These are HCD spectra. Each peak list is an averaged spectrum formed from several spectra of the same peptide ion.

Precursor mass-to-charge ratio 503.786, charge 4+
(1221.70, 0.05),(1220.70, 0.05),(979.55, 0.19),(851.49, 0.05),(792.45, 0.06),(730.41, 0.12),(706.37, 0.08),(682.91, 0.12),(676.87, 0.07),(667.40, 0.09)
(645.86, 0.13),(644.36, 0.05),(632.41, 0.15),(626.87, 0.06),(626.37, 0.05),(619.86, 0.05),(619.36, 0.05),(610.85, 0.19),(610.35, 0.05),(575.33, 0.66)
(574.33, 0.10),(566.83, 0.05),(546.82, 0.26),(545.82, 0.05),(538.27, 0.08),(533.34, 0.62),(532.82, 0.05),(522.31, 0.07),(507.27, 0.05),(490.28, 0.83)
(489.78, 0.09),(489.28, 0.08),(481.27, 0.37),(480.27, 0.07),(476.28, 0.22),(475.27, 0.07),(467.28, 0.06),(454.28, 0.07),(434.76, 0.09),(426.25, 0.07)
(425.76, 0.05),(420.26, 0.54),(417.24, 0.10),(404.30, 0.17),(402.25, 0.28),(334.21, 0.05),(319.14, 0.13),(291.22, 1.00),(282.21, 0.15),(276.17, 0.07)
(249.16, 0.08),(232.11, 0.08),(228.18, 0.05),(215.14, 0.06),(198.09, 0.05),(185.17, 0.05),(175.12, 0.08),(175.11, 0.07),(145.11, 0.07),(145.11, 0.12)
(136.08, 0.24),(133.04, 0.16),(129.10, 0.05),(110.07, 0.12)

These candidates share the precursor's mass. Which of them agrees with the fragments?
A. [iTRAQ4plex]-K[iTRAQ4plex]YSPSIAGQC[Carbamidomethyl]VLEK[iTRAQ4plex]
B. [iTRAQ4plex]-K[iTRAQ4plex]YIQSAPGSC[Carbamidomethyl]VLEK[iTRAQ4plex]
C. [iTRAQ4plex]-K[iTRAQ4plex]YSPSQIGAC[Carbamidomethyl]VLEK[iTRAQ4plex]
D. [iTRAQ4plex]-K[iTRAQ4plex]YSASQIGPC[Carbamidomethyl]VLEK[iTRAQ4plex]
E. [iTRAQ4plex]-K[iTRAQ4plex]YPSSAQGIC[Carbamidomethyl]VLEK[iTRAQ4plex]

Option C: [iTRAQ4plex]-K[iTRAQ4plex]YSPSQIGAC[Carbamidomethyl]VLEK[iTRAQ4plex].

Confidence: near certain
Ion assignments: 291.22 (y1) | 420.26 (y2) | 533.34 (y3) | 632.41 (y4) | 792.45 (y5) | 667.40 (b3) | 334.21 (b3++) | 851.49 (b5) | 426.25 (b5++) | 979.55 (b6) | 490.28 (b6++) | 546.82 (b7++) | 575.33 (b8++) | 1220.70 (b9) | 610.85 (b9++) | 402.25 (y2-H2O) | 417.24 (b5-H2O++) | 481.27 (b6-H2O++) | 566.83 (b8-NH3++) | 133.04 (imm C(cam)) | 136.08 (imm Y) | 145.11 (intact tag) | 1221.70 (b9 isotope)